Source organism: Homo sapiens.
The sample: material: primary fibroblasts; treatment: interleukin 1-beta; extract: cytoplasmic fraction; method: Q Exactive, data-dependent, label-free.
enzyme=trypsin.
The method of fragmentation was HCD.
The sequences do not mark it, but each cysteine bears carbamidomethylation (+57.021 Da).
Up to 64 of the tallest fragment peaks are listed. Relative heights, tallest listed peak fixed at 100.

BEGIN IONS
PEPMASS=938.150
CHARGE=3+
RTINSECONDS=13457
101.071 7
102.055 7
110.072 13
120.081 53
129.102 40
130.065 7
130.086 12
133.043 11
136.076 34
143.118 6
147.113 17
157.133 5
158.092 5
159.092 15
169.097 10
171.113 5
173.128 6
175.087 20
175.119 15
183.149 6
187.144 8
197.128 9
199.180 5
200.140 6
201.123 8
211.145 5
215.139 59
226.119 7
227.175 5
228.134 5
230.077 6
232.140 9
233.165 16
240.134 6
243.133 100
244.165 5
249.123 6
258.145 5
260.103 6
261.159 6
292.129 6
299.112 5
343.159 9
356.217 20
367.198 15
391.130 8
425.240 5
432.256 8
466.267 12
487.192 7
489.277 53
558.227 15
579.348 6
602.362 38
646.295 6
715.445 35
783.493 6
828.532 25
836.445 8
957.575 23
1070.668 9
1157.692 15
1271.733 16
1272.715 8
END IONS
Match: IELFCTEYQNNKNSLEILLGSIGR selected as M+1
Probability correct: 80%
Alternative assignments: other 20%
Neutral mass: 2811.428 Da (M+1 peak)
Fragment annotation: {"175.119": "y1", "232.140": "y2", "432.256": "y4", "489.277": "y5", "602.362": "y6", "715.445": "y7", "828.532": "y8", "957.575": "y9", "1157.692": "y11", "579.348": "y11^2+", "1271.733": "y12", "243.133": "b2", "356.217": "b3", "158.092": "y1-NH3", "215.139": "a2", "143.118": "internal LG-CO", "171.113": "internal LG", "173.128": "internal SL-CO", "199.180": "internal IL-CO", "201.123": "internal SL", "227.175": "internal IL", "233.165": "internal LF-CO", "240.134": "internal LGS-H2O", "258.145": "internal LGS", "261.159": "internal LF", "292.129": "internal YQ", "391.130": "internal CTE", "101.071": "immonium Q", "102.055": "immonium E", "120.081": "immonium F", "133.043": "immonium C(cam)", "136.076": "immonium Y"}